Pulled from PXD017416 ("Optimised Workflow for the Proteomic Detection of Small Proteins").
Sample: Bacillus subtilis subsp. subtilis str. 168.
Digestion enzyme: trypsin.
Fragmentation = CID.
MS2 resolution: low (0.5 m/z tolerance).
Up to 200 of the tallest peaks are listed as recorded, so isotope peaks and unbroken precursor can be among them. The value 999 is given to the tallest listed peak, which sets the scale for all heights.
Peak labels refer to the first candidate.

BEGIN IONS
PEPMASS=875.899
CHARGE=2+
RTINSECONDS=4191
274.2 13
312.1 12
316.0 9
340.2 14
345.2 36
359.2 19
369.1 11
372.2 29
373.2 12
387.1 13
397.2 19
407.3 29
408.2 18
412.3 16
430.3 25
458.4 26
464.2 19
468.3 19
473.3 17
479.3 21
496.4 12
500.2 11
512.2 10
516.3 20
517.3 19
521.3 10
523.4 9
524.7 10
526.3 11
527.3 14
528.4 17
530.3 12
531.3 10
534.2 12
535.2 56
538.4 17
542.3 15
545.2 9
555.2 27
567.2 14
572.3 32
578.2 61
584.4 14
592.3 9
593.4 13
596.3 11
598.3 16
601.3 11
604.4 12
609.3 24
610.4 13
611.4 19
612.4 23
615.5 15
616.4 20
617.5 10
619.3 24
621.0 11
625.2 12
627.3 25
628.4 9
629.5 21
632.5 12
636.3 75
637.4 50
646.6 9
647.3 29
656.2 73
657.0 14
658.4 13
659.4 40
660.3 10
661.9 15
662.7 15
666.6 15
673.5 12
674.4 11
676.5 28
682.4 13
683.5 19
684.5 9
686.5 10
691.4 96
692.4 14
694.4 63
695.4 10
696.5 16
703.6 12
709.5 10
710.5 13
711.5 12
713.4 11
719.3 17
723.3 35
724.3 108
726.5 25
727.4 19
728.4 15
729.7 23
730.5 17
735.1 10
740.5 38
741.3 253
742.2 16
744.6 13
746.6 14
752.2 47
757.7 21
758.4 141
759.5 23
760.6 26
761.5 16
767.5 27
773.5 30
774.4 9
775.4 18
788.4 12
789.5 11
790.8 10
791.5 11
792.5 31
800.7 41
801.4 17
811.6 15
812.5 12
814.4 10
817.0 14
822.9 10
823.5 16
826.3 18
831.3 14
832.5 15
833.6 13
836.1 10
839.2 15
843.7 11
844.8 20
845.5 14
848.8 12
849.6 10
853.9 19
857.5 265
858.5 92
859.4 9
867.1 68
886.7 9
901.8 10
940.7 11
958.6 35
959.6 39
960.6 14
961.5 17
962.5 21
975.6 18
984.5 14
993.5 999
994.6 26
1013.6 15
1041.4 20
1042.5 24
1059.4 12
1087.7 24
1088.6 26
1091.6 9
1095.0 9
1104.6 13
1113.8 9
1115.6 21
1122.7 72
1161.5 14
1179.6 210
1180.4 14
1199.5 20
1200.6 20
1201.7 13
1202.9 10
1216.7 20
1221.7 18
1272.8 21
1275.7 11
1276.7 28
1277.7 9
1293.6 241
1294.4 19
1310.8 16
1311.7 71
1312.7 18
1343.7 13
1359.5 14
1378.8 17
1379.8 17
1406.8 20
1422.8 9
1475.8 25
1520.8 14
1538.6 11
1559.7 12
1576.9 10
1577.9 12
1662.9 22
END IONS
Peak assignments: y4 535.2, y5 636.3, y6 767.5, y8 993.5, y9 1122.7, y10 1179.6, y11 1293.6, y11^2 647.3, y12 1406.8, b3 345.2, b4 458.4, b5 572.3, b6 629.5, b7 758.4, b10 1115.6, b11 1216.7, b13 1475.8, y5-NH3 619.3, y11-NH3 1276.7, b5-NH3 555.2, b6-NH3 612.4, b7-H2O 740.5, b7-NH3 741.3, b11-NH3 1199.5, a4 430.3, p-H2O^2 867.1, b7-NH3 13C 742.2, b7 13C 759.5, y8 13C 994.6, y10 13C 1180.4, y11-NH3 13C 1277.7, y11 13C 1294.4
Proposed sequence: VMNINGEPEMTC[Carbamidomethyl]VTR
Confidence: 0.99
Other possibilities: nothing close
Mods: carbamidomethylation on C12
Monoisotopic mass: 1749.7848 Da
Source protein: Coproporphyrinogen III oxidase (cgoX, P32397)
Position in protein: 394-408
Residues whose order the peaks leave open: V1-N3, P8-E9, C12-V13, T14-R15